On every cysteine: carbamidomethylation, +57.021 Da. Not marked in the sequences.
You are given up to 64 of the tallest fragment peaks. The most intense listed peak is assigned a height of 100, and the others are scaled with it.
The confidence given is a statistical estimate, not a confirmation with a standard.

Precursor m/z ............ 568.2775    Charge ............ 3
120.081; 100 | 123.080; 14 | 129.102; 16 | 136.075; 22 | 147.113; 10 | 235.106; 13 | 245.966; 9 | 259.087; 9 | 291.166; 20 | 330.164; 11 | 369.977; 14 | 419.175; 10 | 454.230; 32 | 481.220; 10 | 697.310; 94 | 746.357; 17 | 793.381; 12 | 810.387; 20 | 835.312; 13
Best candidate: TSTEVLDFLNEYGSK, secure
Modifications: none; Chemical formula: C75H115N17O28; Monoisotopic mass: 1701.8097 Da; Matched intensity: 82%; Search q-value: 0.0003; Taxon: Flavobacterium johnsoniae; Measured neutral mass: 1701.811 Da
Interpreted peaks:
120.081 Imm-F
129.102 y1-18
136.075 Imm-Y
147.113 y1
291.166 y3
330.164 internal TEV
419.175 b4
454.230 y4
697.310 y6
746.357 b7
793.381 y7-17
810.387 y7

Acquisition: Biological source: Flavobacterium johnsoniae. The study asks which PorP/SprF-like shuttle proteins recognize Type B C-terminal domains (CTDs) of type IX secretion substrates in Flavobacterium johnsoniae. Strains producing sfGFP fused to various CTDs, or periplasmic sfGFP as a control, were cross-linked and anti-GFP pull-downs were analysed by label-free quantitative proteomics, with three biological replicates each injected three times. The sample: strain: CJ1827 (streptomycin-resistant derivative of ATCC 17061); material: cell lysate; medium: Casitone Yeast Extract (CYE); extract: anti-GFP co-immunoprecipitation after DSSO cross-linking. The proteins were cleaved with trypsin. Spectra from Q Exactive Plus. Charge deconvolution was applied to those fragments whose charge was readable.